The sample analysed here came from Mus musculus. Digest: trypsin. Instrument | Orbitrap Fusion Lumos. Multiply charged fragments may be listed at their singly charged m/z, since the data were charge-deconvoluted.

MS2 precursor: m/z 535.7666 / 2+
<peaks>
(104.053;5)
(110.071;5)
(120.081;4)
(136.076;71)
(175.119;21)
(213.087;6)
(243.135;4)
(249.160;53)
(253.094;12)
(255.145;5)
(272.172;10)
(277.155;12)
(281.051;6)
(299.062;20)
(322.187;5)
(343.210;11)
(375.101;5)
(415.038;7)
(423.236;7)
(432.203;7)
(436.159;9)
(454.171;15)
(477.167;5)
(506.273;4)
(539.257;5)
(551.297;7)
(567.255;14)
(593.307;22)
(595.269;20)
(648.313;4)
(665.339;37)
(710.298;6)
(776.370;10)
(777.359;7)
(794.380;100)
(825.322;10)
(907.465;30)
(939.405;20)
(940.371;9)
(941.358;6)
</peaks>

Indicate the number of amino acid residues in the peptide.
Number of residues: 8.

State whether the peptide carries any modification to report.
No, there is none to report.

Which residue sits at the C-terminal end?
Arginine (R).

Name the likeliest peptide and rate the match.
YLENQTFR
Conf.: 99%

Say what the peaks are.
immonium F = 120.081 | immonium Y = 136.076 | y1 = 175.119 | internal-LE = 243.135 | a2 = 249.160 | b2 = 277.155 | y2 = 322.187 | y3 = 423.236 | y4 = 551.297 | y5-NH3 = 648.313 | y5 = 665.339 | y6-H2O = 776.370 | y6-NH3 = 777.359 | y6 = 794.380 | y7 = 907.465

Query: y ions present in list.
y1, y2, y3, y4, y5, y6 and y7.